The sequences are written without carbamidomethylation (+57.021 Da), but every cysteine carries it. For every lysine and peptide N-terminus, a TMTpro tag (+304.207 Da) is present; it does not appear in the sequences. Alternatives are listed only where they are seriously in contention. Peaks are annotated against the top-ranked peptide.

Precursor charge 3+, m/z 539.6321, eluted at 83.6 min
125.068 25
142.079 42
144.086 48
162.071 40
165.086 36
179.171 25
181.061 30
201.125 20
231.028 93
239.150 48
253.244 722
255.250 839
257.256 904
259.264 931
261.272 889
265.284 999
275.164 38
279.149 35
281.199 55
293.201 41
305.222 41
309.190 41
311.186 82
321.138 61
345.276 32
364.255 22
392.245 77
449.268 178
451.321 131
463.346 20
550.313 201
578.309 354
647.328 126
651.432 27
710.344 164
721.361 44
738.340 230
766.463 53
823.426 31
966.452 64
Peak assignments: y1 +K (451.32) | y3 +IS (651.43) | y4 +D (766.46) | b1 +S (392.25) | b2 +G (449.27) | b3 +E (578.31) | b4 +C (738.34) | b6 +ID (966.45) | a1 (364.26) | a3 (550.31) | a4 (710.34)
Proposed peptide: SGECIDISK [confident, 99%]
Calculated mass: 1615.8737 Da; Share of listed intensity explained: 19%; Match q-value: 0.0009; Stretches of unproven order: I7-S8

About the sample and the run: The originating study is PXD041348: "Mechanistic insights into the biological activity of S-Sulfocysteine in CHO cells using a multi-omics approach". Sample origin: Cricetulus griseus. Enzyme: trypsin. Mass spectrometer: timsTOF Pro.